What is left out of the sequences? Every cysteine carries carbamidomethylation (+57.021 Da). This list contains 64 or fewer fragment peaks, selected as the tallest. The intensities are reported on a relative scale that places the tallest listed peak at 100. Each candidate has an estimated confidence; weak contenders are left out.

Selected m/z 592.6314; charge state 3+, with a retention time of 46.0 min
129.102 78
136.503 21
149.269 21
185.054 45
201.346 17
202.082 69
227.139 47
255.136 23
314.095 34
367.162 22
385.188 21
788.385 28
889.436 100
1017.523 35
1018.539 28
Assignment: SNEVESLKTENEQLR
P(correct): 0.90
Other candidates: nothing close
PTMs: none
Mass error: +1.5 ppm
Bond coverage: 4 of 14
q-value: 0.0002
Species: Streptococcus pneumoniae
Neutral mass: 1774.872 Da
Order taken from the database: S1-N2, E3-L7, E10-R15
Ion assignments:
* 788.385 = y6
* 889.436 = y7
* 1017.523 = y8
* 202.082 = b2
* 185.054 = b2-NH3
* 314.095 = b3-NH3

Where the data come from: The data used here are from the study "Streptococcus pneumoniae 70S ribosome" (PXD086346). The sample was obtained from Streptococcus pneumoniae TIGR4. Sample conditions: strain: TIGR4; material: purified 70S ribosome; genotype: wild type; extract: in-gel trypsin digest, three gel slices. The peptides come from proteins digested with trypsin. The spectra were recorded on Q Exactive HF.